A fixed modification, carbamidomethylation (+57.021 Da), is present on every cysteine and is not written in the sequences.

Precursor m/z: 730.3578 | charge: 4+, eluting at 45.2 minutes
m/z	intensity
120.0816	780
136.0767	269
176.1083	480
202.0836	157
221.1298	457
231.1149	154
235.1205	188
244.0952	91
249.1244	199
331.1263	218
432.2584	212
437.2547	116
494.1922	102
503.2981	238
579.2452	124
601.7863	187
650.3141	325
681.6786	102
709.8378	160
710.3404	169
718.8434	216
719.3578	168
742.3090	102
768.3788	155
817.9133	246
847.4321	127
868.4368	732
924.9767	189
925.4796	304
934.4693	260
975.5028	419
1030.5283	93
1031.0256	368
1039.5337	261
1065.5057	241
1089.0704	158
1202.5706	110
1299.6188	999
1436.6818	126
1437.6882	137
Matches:
  FTSNEYVQTLTVVHPHMSGASEAGLSR 0.99
Molecular formula: C126H196N36O42S
Calculated mass: 2917.4029 Da
Precursor error: -0.3 ppm
Source protein: Calsyntenin-1 (LOC113495942, A0A7E5VQW4)
Protein positions: 747-773
Organism: Trichoplusia ni
Precursor neutral mass: 2917.402 Da
Assignments: 432.2584 y(4), 503.2981 y(5), 847.4321 y(9), 934.4693 y(10), 1065.5057 y(11), 1202.5706 y(12), 601.7863 y(12)^2, 1299.6188 y(13), 650.3141 y(13)^2, 1436.6818 y(14), 718.8434 y(14)^2, 768.3788 y(15)^2, 817.9133 y(16)^2, 868.4368 y(17)^2, 924.9767 y(18)^2, 975.5028 y(19)^2, 1039.5337 y(20)^2, 1089.0704 y(21)^2, 249.1244 b(2), 579.2452 b(5), 742.3090 b(6), 710.3404 b(19)^3, 709.8378 y(14)-18^2, 1030.5283 y(20)-18^2, 1031.0256 y(20)-17^2, 231.1149 b(2)-18, 221.1298 a(2), 202.0836 internal SN, 235.1205 internal HP, 244.0952 internal NE, 331.1263 internal SNE, 437.2547 internal TVVH, 494.1922 internal SNEY, 120.0816 immonium F, 136.0767 immonium Y, 925.4796 y(18)^2 isotope, 1437.6882 y(14) isotope

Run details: The sample analysed here came from Trichoplusia ni. Experimental condition: strain: High Five cells; material: purified recombinant human UBR4/KCMF1/CALM1 complex with copurified insect proteins; extract: HisTrap affinity and size-exclusion purification. Enzyme used for proteolysis: trypsin. How were the spectra acquired? On Orbitrap Exploris 480, using HCD.